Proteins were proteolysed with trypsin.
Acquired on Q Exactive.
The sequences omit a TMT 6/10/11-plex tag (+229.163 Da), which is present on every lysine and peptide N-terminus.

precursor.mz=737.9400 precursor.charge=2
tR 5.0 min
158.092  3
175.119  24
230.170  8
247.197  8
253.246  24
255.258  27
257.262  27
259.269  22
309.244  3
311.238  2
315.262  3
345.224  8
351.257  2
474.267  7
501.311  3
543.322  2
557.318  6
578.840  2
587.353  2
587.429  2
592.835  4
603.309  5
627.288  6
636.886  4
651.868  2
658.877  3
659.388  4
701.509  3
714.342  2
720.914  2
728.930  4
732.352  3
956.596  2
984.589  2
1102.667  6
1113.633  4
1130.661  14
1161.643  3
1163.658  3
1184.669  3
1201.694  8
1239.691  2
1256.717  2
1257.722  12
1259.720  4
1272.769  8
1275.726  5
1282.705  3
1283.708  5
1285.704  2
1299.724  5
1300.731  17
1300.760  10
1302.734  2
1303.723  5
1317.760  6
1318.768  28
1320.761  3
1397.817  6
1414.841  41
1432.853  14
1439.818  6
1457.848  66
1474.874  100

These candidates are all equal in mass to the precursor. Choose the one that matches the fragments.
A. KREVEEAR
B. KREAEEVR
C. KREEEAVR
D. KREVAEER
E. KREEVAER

(C)

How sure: confident, 99%
Ion assignments:
mz,ion
175.12,y1
345.22,y3
474.27,y4
603.31,y5
732.35,y6
587.43,b1
501.31,b4++
1130.66,b5
1201.69,b6
1300.76,b7
158.09,y1-NH3
714.34,y6-H2O
984.59,b4-NH3
1113.63,b5-NH3
557.32,b5-NH3++
1184.67,b6-NH3
592.84,b6-NH3++
1102.67,a5
1272.77,a7
728.93,prec-H2O++
1474.87,prec
230.17,cleaved tag